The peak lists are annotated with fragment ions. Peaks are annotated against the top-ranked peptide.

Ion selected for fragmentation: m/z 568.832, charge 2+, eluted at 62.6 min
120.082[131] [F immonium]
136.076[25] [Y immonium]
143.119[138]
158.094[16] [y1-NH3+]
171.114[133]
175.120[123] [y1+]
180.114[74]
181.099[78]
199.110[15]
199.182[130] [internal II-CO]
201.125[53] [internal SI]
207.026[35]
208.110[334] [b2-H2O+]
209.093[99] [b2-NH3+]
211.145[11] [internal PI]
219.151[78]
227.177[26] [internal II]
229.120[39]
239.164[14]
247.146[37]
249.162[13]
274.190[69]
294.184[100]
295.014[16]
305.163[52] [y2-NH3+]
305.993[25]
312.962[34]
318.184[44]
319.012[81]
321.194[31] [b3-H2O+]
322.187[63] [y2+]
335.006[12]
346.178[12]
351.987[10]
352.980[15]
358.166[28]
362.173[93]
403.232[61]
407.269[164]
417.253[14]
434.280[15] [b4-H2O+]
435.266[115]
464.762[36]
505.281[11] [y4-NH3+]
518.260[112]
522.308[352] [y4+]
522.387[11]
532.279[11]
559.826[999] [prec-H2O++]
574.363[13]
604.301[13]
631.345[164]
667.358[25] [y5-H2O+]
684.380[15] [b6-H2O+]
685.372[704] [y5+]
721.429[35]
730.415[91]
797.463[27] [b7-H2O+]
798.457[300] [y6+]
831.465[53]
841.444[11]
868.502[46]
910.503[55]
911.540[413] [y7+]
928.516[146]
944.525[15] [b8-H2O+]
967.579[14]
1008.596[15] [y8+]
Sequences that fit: {"QPIIYSIFR": 0.99}
Modifications: none; Chemical formula: C55H85N13O13; Calculated mass: 1135.6390 Da; Explained intensity: 63%; Bonds covered: 7 of 8; Source protein: Cadherin-related family member 5 (CDHR5, Q9HBB8); Species: Homo sapiens; Precursor neutral mass: 1135.649 Da

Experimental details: Organism of origin: Homo sapiens. MS/MS fragmentation: HCD.